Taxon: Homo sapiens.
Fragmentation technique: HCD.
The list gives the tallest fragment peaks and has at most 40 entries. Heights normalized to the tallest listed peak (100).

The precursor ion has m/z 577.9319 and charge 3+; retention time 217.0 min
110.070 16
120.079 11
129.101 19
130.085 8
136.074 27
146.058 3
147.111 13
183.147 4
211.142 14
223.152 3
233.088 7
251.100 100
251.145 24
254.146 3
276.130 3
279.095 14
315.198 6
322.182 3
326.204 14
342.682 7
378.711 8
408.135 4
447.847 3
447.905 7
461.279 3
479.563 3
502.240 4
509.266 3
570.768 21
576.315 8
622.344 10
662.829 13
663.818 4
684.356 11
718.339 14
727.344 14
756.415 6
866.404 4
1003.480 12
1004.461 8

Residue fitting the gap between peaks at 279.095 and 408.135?
Observed 129.040, residue mass 129.043, matched to glutamate (E).

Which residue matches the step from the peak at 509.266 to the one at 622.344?
The spacing of 113.078 matches leucine or isoleucine (L/I), whose residue mass is 113.084.

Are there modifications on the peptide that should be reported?
Modifications to report: none.

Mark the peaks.
110.070 imm H, 120.079 imm F, 129.101 y1-H2O, 130.085 y1-NH3, 136.074 imm Y, 147.111 y1, 223.152 internal IH-CO, 251.100 a2, 251.145 internal IH, 276.130 internal FQ, 279.095 b2, 322.182 internal AIH, 408.135 b3, 502.240 y8^2+, 509.266 y4, 570.768 y9^2+, 622.344 y5, 662.829 y11^2+, 718.339 y12-H2O^2+, 727.344 y12^2+, 1003.480 y8

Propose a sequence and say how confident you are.
DYEAIHHEDLSFQK (prob. 99%)